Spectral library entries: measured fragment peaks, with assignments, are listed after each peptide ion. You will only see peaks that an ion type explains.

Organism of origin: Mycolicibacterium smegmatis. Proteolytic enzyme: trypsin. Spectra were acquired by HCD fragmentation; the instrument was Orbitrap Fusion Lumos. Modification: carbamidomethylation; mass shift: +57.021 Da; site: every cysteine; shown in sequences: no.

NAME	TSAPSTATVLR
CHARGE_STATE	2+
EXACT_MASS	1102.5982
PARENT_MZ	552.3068
"Peak m/z","Relative","assignment"
"161.091","14","a(2)"
"171.075","47","b(2)-H2O"
"185.091","11","int(PS)"
"189.086","13","b(2)"
"242.112","48","b(3)-H2O"
"260.123","3","b(3)"
"288.201","4","y(2)"
"321.699","14","y(6)-H2O 2+"
"339.164","4","b(4)-H2O"
"357.174","4","b(4)"
"365.215","7","y(7)-H2O 2+"
"387.271","3","y(3)"
"413.741","9","y(8)-H2O 2+"
"422.746","100","y(8) 2+"
"458.264","18","y(9) 2+"
"488.317","13","y(4)"
"559.353","16","y(5)"
"660.401","27","y(6)"
"729.425","5","y(7)-H2O"
"747.432","44","y(7)"
"844.485","99","y(8)"
"915.521","18","y(9)"
Match confidence: firm, 99%

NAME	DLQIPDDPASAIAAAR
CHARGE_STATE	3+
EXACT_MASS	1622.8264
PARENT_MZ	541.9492
"Peak m/z","Relative","assignment"
"175.118","30","y(1)"
"185.091","18","int(PD-CO)"
"185.127","25","int(AI)"
"201.123","62","a(2)"
"213.086","36","int(PD)"
"214.153","18","int(LQ-CO)"
"229.117","63","b(2)"
"242.149","25","int(LQ)"
"317.192","34","y(3)"
"328.113","57","int(PDD)"
"357.175","99","b(3)"
"388.229","100","y(4)"
"470.259","43","b(4)"
"496.202","25","int(PDDPA)"
"501.312","64","y(5)"
"572.346","26","y(6)"
"577.790","27","y(12) 2+"
"578.293","33","y(12) 2+ isotope"
"659.381","94","y(7)"
"797.367","22","b(7)"
"827.471","54","y(9)"
"942.495","22","y(10)"
Match confidence: firm, 99%